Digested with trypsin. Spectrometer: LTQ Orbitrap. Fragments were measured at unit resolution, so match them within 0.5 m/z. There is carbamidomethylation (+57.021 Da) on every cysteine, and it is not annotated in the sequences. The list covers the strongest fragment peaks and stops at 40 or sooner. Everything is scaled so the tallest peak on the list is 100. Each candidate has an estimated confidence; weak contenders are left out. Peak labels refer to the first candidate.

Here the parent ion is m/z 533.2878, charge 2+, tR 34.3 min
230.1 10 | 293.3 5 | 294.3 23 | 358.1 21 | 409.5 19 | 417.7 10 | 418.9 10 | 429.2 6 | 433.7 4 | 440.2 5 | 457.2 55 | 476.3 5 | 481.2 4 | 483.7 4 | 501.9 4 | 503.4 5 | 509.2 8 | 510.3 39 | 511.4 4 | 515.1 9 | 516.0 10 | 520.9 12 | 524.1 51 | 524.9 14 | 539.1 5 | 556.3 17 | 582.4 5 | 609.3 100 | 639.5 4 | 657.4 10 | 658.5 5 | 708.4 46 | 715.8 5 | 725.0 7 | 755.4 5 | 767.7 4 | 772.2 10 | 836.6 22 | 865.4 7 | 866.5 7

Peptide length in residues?
Number of residues: 9.

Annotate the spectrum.
- 294.3: y2+ +LR[+6.0201]
- 409.5: y3+ +D
- 510.3: y4+ +T
- 609.3: y5+ +V
- 708.4: y6+ +V
- 836.6: y7+ +Q
- 476.3: y8++ +D
- 230.1: b2+ +ND
- 358.1: b3+ +Q
- 457.2: b4+ +V
- 556.3: b5+ +V
- 657.4: b6+ +T
- 772.2: b7+ +D
- 440.2: b4-NH3+
- 639.5: b6-H2O+
- 755.4: b7-NH3+
- 429.2: a4+
- 524.1: precursor-H2O++
- 511.4: y4+ M+1
- 658.5: b6+ M+1

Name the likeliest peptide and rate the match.
1) NDQVVTDLR[+6.0201] (99%)

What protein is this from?
Argininosuccinate lyase (ARG4, P04076), residues 115 to 123.